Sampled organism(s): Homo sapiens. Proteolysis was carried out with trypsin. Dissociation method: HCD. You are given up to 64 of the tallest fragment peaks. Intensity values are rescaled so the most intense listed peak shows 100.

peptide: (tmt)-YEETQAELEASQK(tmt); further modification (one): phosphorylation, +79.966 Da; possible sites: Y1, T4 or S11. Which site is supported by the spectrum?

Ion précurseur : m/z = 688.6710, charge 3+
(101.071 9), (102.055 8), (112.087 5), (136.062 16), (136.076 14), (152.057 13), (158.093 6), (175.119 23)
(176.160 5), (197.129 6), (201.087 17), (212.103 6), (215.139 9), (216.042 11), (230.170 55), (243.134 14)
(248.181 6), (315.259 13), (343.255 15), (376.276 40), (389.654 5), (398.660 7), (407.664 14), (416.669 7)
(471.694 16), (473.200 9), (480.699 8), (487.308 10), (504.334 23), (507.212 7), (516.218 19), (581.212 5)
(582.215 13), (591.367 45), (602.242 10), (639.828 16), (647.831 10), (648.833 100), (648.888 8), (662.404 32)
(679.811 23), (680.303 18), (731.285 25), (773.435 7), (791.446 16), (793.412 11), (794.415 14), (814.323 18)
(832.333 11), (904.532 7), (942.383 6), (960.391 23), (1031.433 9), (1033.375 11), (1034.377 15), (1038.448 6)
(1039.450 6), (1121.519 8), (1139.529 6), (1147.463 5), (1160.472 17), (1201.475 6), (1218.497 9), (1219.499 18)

(tmt)-Y(ph)EETQAELEASQK(tmt), with Y1 as the site. Y1, not T4, is consistent with b1 at 473.200, b2 at 602.242 and b3 at 731.285. y3 at 591.367, y4 at 662.404 and b3 at 731.285 can be explained by Y1 but not by S11.

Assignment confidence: very strong
Assignments: 230.170 whole tag, 591.367 y3, 376.276 y1, 662.404 y4, 731.285 b3, 960.391 b5, 504.334 y2, 814.323 b4-H2O, 1160.472 b7, 791.446 y5, 136.076 imm(Y), 832.333 b4, 216.042 imm(Y(ph)), 487.308 y2-NH3, 602.242 b2, 101.071 imm(Q), 1031.433 b6, 473.200 b1, 102.055 imm(E), 773.435 y5-H2O, 904.532 y6, 942.383 b5-H2O